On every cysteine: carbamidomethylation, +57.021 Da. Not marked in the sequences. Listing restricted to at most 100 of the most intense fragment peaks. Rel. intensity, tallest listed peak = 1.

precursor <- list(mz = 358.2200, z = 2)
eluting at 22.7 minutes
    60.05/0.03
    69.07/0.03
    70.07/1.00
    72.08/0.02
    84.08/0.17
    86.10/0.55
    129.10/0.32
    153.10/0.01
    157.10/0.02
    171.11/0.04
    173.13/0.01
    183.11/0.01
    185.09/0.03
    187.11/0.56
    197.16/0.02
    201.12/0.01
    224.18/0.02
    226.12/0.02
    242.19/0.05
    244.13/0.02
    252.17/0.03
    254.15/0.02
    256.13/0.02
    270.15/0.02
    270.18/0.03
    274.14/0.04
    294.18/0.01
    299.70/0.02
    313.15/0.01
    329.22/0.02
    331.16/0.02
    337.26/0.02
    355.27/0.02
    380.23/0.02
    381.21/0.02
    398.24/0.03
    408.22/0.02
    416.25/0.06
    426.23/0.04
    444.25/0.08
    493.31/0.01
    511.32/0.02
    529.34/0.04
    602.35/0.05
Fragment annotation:
60.05,imm S
70.07,imm P
84.08,imm K-NH3
86.10,imm L/I
157.10,internal-SP-CO
173.13,internal-LS-CO
183.11,internal-LS-H2O
185.09,internal-SP
187.11,y(2)+
201.12,internal-LS
224.18,b(2)-H2O+
242.19,b(2)+
256.13,y(3)-H2O+
274.14,y(3)+
329.22,internal-KLS
337.26,b(3)-H2O+
355.27,b(3)+
416.25,internal-KLSS
511.32,b(5)-H2O+
529.34,b(5)+
602.35,y(6)+
Peptide: IKLSSPA
Conf.: 99%
Alternative assignments: -
Modifications: none
Calculated monoisotopic mass: 714.4276 Da
Precursor error: -3.0 ppm
Bonds covered: 5 of 6
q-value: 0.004
Taxon: Sus scrofa

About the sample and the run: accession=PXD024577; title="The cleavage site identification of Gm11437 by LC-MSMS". Organism: Mus musculus. Conditions of this sample: strain: Sf9 cells; material: purified protein from culture medium (gel band); genotype: expression of mouse Gm11437-FLAG-His; extract: in-gel digestion. Proteolytic enzyme: chymotrypsin. The experiment used Q Exactive as its mass spectrometer.